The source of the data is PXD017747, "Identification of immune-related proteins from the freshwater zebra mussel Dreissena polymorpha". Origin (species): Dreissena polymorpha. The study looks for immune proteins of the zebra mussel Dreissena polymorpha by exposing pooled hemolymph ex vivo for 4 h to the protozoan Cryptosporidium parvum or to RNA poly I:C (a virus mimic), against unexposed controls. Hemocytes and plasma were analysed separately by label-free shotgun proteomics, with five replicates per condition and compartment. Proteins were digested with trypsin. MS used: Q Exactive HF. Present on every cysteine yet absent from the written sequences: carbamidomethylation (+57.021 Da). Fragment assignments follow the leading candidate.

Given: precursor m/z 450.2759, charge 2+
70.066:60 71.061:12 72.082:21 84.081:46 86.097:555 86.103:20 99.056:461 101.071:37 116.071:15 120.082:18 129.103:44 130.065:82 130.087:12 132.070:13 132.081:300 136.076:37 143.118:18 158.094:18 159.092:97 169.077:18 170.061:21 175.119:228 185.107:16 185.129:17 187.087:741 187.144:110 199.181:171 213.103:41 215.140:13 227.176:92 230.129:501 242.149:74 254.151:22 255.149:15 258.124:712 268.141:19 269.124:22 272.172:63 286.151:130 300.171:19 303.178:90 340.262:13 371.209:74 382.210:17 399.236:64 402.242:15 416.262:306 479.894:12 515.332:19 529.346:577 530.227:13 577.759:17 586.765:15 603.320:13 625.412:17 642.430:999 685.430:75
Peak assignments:
| m/z | ion |
|---|---|
| 175.119 | y1 |
| 303.178 | y2 |
| 416.262 | y3 |
| 529.346 | y4 |
| 642.430 | y5 |
| 258.124 | b2 |
| 371.209 | b3 |
| 158.094 | y1-NH3 |
| 286.151 | y2-NH3 |
| 399.236 | y3-NH3 |
| 230.129 | a2 |
| 199.181 | int(LI-CO) |
| 227.176 | int(LI) |
| 242.149 | int(IQ) |
| 300.171 | int(WL) |
| 340.262 | int(LII) |
| 86.097 | imm L/I |
| 101.071 | imm Q |
| 159.092 | imm W |
Possible peptides:
1. AWLIIQR: 0.99
Molecular formula: C43H70N12O9 | Monoisotopic mass: 898.5389 Da | Precursor error: -1.8 ppm | Share of listed intensity explained: 66% | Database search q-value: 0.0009 | Protein: Fibrinogen C-terminal domain-containing protein (DPMN_165562, A0A9D4EXU6) | Residues: 236-242 | Neutral mass: 898.537 Da | Order not fixed by the main ion series: A1-W2